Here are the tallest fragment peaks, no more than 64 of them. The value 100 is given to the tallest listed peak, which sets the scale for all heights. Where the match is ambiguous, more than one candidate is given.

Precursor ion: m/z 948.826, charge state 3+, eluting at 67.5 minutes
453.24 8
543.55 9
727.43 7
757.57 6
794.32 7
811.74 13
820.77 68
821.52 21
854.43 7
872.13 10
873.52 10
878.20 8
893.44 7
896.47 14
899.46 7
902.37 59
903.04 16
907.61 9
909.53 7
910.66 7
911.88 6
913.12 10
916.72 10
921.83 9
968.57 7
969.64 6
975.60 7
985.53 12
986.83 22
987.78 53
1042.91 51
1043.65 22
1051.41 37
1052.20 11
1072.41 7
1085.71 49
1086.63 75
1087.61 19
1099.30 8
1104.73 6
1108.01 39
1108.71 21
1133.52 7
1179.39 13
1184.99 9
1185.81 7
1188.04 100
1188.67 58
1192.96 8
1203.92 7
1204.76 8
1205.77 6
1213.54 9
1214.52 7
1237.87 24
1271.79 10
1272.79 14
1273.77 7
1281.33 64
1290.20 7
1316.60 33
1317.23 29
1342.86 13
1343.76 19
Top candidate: NVASVC(+57.02)LQIGYPTVASVPH(+57.02)SIINGYK, probability 0.65
Assigned peaks:
- 543.55: y9++
- 727.43: b7-NH3
- 811.74: y15-H2O++
- 820.77: y15++
- 878.20: y24+++
- 902.37: y16++
- 921.83: y17-H2O++
- 968.57: b9-NH3
- 985.53: b9
- 1051.41: y19++
- 1085.71: y9
- 1108.01: y20++
- 1184.99: y10
- 1185.81: y10 iso1
- 1188.04: y21++
- 1188.67: b11-NH3
- 1271.79: y11
- 1316.60: y24++
- 1342.86: y12

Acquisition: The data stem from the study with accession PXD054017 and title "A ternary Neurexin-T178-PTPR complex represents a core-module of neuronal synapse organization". Species in the dataset: Mus musculus and Rattus norvegicus. Conditions of this sample: material: brain membrane fraction; treatment: affinity purification with anti-GBRG2; method: Orbitrap Elite, CID top10. Protein digestion was performed with trypsin. Fragmentation technique: CID. MS2 resolution: low (0.5 m/z tolerance).